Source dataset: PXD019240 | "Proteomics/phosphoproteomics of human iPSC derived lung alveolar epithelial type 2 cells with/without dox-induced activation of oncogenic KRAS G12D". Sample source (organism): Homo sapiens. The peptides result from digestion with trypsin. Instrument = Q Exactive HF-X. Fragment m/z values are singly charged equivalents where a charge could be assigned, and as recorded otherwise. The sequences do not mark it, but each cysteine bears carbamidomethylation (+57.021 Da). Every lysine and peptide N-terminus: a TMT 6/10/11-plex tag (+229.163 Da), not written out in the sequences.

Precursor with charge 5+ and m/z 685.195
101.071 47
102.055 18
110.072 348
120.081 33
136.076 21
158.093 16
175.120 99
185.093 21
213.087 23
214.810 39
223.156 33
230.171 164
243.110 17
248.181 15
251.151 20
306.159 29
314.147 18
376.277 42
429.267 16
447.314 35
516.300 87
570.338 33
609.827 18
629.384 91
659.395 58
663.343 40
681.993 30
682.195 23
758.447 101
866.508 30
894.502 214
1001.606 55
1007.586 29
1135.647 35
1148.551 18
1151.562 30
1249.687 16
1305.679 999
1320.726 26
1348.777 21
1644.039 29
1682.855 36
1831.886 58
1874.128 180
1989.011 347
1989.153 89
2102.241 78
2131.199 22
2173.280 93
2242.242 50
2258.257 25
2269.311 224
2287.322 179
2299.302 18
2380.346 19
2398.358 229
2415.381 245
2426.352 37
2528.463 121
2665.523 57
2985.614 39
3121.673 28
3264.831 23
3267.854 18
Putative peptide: QASIQHIQNAIDTEKSQQALVQKR 0.99
Calculated mass: 3420.9410 Da
Bonds covered: 13 of 23
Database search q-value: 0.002
Protein: ATP synthase peripheral stalk subunit b, mitochondrial (ATP5PB, P24539)
Organism: Homo sapiens
Precursor neutral mass: 3420.939 Da
Order not shown by the fragments: Q1-A2, T13-E14, K15-K23
Labelled peaks:
* 175.12 = y1
* 1644.04 = y10
* 1874.13 = y12
* 1989.15 = y13
* 2102.24 = y14
* 2173.28 = y15
* 2287.32 = y16
* 2415.38 = y17
* 2528.46 = y18
* 2665.52 = y19
* 429.27 = b2
* 516.30 = b3
* 629.38 = b4
* 894.50 = b6
* 1007.59 = b7
* 1135.65 = b8
* 1249.69 = b9
* 1320.73 = b10
* 158.09 = y1-NH3
* 2269.31 = y16-H2O
* 2398.36 = y17-NH3
* 866.51 = a6
* 223.16 = internal HI-CO
* 243.11 = internal QN
* 251.15 = internal HI
* 314.15 = internal QNA
* 101.07 = Imm-Q
* 102.06 = Imm-E
* 110.07 = Imm-H
* 230.17 = cleaved tag